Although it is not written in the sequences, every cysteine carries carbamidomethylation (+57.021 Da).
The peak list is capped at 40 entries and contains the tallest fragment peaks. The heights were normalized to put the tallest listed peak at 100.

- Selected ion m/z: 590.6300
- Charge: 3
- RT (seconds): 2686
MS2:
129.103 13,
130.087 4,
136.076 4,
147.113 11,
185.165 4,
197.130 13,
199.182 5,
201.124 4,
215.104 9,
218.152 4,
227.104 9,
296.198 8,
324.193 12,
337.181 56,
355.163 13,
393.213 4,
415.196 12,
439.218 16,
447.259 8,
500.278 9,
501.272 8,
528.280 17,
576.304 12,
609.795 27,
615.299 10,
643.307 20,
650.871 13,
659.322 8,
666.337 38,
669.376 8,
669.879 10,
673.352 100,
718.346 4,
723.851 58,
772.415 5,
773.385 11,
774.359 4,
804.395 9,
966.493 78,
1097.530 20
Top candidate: (pyro)-QLVDIREEMPEQTAK [almost certain, 99%]
PTMs: cyclisation to pyroglutamate on the N-terminus; Elemental formula: C75H124N20O27S; Organism: Homo sapiens; Observed mass: 1768.868 Da
Matched peaks:
147.113 y(1)
218.152 y(2)
447.259 y(4)
576.304 y(5)
673.352 y(6)
337.181 y(6)++
804.395 y(7)
609.795 y(10)++
666.337 y(11)++
723.851 y(12)++
773.385 y(13)++
324.193 b(3)
439.218 b(4)
966.493 b(8)
1097.530 b(9)
129.103 y(1)-H2O
130.087 y(1)-NH3
201.124 y(2)-NH3
197.130 a(2)
296.198 a(3)
215.104 internal VD
227.104 internal PE
355.163 internal PEQ
415.196 internal REE
528.280 internal IREE

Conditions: This sample is of Homo sapiens origin. The digest was prepared with trypsin. MS/MS fragmentation: HCD.